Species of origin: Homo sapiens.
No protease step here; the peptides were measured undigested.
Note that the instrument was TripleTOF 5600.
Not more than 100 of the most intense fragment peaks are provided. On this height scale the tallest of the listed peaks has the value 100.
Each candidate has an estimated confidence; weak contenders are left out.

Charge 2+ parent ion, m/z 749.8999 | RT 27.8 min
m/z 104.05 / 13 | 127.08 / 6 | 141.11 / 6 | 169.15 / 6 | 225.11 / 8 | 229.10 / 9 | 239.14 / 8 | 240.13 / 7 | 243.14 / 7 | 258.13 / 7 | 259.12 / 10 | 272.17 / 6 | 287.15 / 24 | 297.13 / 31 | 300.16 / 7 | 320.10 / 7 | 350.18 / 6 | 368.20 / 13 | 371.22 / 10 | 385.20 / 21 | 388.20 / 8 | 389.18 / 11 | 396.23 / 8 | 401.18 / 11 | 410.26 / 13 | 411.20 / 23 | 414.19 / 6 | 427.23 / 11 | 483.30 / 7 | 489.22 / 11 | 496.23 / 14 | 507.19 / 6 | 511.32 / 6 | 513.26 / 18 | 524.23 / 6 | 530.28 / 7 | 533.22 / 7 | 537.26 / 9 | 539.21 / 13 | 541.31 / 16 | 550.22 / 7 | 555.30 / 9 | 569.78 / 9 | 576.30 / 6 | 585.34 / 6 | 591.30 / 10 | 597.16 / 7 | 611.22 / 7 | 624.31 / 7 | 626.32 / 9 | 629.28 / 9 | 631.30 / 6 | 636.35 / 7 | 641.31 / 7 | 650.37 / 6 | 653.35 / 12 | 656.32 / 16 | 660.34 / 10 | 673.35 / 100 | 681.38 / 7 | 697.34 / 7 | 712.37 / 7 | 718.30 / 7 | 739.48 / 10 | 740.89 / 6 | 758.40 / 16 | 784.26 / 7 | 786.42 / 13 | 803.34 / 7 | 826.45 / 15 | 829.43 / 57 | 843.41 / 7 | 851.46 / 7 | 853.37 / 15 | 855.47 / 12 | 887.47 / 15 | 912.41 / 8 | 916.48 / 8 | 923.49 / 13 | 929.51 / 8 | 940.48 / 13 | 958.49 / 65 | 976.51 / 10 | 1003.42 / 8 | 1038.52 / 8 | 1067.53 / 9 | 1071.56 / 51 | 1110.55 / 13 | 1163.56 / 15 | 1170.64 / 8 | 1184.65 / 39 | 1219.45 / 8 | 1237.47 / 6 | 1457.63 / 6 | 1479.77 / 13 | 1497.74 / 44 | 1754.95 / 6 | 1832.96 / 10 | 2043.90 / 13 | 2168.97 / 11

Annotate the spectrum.
104.05 immonium M
287.15 a2
297.13 b2-H2O
411.20 b3-NH3
513.26 int. PMRQ
541.31 b4
576.30 y5
656.32 y6-NH3
673.35 y6
740.89 precursor-H2O^2
826.45 b7
829.43 y8
923.49 b8
940.48 y9-H2O
958.49 y9
1071.56 y10
1184.65 y11

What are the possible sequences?
QWLLEGVPMRQAA [confident, 99%]